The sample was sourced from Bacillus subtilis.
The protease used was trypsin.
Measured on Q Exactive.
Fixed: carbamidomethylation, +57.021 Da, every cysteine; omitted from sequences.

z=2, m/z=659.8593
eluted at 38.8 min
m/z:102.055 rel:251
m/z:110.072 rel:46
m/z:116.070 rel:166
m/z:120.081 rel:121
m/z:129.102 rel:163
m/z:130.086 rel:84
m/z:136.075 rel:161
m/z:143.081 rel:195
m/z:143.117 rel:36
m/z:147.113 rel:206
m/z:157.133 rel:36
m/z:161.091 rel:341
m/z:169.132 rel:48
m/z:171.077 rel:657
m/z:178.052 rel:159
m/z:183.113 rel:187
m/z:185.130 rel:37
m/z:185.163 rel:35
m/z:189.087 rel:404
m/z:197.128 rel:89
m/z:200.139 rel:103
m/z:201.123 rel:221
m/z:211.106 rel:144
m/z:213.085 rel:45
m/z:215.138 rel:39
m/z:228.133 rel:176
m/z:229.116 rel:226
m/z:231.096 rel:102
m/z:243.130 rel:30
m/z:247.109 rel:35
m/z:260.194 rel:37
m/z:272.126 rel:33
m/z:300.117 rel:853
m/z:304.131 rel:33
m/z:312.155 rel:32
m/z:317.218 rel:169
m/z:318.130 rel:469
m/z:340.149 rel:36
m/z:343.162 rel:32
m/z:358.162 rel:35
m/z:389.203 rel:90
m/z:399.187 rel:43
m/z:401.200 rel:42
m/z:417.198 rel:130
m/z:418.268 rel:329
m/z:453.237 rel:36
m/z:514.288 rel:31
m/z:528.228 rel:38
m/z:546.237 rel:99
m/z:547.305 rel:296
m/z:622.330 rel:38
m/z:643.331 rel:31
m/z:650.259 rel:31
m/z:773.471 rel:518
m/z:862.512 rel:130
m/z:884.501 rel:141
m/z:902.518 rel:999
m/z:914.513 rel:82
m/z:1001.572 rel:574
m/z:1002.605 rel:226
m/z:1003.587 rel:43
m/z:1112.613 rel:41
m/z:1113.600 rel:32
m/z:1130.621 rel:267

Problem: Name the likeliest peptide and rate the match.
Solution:
1) STEVEILETGIK (confidence 0.99)

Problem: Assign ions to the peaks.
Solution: 102.055: imm(E); 129.102: y1-H2O; 130.086: y1-NH3; 147.113: y1; 161.091: a2; 171.077: b2-H2O; 189.087: b2; 201.123: int(EV-CO); 211.106: int(EV-H2O); 213.085: int(TE-H2O); 229.116: int(EV); 231.096: int(TE); 260.194: y2; 300.117: b3-H2O; 317.218: y3; 318.130: b3; 340.149: int(EVE-H2O); 358.162: int(EVE); 389.203: a4; 399.187: b4-H2O; 401.200: int(LETG); 417.198: b4; 418.268: y4; 528.228: b5-H2O; 546.237: b5; 547.305: y5; 773.471: y7; 884.501: y8-H2O; 902.518: y8; 1001.572: y9; 1112.613: y10-H2O; 1113.600: y10-NH3; 1130.621: y10

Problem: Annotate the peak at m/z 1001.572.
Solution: mz=1001.572; ion=y9; description=the last 9 residues (VEILETGIK), charge 1+

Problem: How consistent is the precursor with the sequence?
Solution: The calculated m/z equals 659.8587; accordingly, the error equals +1.0 ppm.

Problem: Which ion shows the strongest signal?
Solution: For m/z 902.518, the assignment is y8: the last 8 residues (EILETGIK), charge 1+.

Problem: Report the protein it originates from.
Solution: ATP synthase subunit beta (atpD, P37809), residues 129 to 140.